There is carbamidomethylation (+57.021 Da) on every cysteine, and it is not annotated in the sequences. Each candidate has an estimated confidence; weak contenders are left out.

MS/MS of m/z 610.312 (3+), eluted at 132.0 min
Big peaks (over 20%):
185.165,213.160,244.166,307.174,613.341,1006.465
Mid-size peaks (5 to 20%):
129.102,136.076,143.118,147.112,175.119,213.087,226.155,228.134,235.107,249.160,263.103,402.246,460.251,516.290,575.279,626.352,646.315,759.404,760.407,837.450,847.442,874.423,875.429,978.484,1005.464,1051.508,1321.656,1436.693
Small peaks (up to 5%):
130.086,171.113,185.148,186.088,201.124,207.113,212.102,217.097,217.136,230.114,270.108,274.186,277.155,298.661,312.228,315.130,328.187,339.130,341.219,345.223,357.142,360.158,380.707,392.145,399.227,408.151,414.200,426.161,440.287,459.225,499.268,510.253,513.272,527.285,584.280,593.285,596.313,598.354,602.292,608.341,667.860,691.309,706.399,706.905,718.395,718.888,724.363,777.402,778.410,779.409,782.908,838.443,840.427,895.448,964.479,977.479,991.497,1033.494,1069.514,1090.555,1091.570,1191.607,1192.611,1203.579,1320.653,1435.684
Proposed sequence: VLVQGEPDGSSFPNGGIR
Reliability: very strong, 99%
Chemical formula: C79H125N23O27 | Theoretical neutral mass: 1827.9115 Da | Intensity explained: 55% | Bonds covered: 13 of 17 | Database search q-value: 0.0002 | Observed mass: 1827.914 Da | Order not fixed by the main ion series: V1-L2, G5-E6, P7-D8, G16-I17
Peaks accounted for: 175.119 [y1], 345.223 [y3], 402.246 [y4], 516.290 [y5], 613.341 [y6], 307.174 [y6 2+], 760.407 [y7], 380.707 [y7 2+], 847.442 [y8], 991.497 [y10], 1203.579 [y12], 602.292 [y12 2+], 213.160 [b2], 312.228 [b3], 440.287 [b4], 626.352 [b6], 895.448 [b9], 1069.514 [b11], 499.268 [y5-NH3], 596.313 [y6-NH3], 298.661 [y6-NH3 2+], 459.225 [y9-NH3 2+], 593.285 [y12-H2O 2+], 608.341 [b6-H2O], 964.479 [b10-H2O], 1051.508 [b11-H2O], 185.165 [a2], 598.354 [a6], 143.118 [int. GI-CO], 171.113 [int. GI], 186.088 [int. QG], 207.113 [int. SF-CO], 212.102 [int. PN], 213.087 [int. PD], 217.097 [int. SF-H2O], 228.134 [int. VQ], 235.107 [int. SF], 270.108 [int. PDG], 315.130 [int. QGE], 341.219 [int. LVQ], 357.142 [int. PDGS], 414.200 [int. VQGE]

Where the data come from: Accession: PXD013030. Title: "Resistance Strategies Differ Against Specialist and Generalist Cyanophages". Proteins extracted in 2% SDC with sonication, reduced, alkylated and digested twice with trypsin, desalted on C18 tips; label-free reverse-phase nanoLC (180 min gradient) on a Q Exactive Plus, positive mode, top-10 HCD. Sample conditions: organism: Synechococcus; treatment: cyanophage infection. Digestion: trypsin. The experiment used HCD for fragmentation.